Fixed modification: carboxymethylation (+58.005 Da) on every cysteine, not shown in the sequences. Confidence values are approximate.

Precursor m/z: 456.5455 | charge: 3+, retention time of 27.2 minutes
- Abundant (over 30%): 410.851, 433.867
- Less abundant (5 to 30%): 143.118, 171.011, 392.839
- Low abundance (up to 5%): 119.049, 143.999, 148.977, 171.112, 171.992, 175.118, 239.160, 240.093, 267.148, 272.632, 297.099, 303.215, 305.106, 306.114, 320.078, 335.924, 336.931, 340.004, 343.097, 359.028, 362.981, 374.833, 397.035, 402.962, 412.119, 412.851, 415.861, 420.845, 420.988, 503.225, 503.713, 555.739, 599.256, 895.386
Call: GLSSQCSNTEKR
Confidence: very likely, 90%
Close rivals: none in contention
Monoisotopic mass: 1366.6147 Da; Intensity explained: 7%; Protein match: Semenogelin-2 (SEMG2, Q02383); Location: 154-165; Species: Homo sapiens; Stretches of unproven order: G1-L2, S4-Q5, C6-E10
Peak labels: 175.118 = y1, 303.215 = y2, 895.386 = y7, 555.739 = y9++, 599.256 = y10++, 171.112 = b2, 503.225 = y8-H2O++, 503.713 = y8-NH3++, 143.118 = a2

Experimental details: Species of origin: Homo sapiens. The peptides come from proteins digested with trypsin. Mass spectrometer used: Orbitrap Fusion Lumos.